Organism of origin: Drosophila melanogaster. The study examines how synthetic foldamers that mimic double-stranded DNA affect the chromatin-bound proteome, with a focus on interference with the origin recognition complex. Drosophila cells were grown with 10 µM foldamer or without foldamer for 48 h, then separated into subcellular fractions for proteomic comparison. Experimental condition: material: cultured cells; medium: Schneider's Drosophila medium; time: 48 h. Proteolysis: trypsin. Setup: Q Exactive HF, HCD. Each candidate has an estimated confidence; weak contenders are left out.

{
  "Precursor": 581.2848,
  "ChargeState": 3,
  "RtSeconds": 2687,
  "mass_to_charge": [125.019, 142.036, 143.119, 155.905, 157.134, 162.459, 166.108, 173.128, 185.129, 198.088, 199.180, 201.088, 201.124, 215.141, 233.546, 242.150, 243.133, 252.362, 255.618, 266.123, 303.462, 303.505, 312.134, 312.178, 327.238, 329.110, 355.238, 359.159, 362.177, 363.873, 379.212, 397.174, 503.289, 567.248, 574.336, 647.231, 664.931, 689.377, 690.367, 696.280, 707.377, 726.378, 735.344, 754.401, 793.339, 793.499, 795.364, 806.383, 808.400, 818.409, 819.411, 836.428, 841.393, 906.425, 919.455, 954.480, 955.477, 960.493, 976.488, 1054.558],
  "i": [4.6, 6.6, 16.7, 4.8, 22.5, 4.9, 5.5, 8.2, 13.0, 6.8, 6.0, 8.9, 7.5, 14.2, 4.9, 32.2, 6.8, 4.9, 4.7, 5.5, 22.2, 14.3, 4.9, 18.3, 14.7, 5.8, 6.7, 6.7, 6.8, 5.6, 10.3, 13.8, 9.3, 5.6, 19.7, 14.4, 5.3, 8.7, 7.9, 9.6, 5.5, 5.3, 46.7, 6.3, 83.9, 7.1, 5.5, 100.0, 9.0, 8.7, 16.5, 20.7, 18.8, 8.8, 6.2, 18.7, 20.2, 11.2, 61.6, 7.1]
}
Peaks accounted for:
567.25 y4
696.28 y5
793.34 y6
397.17 y6++
906.43 y7
266.12 b2
379.21 b3
707.38 b6
836.43 b7
362.18 b3-NH3
689.38 b6-H2O
690.37 b6-NH3
818.41 b7-H2O
819.41 b7-NH3
647.23 internal-PEDW[+3.9949]D
Peptide candidates:
- QHLLSQELPEDW[+3.9949]DK: very likely
Modified residues: oxidation to kynurenine on W12 | Monoisotopic mass: 1740.8319 Da | Mass error: +0.4 ppm | Bonds covered: 7 of 13 | Protein: Protein disulfide-isomerase (Pdi, P54399) | Position in protein: 353-366 | Taxon: Drosophila melanogaster | Precursor neutral mass: 1740.833 Da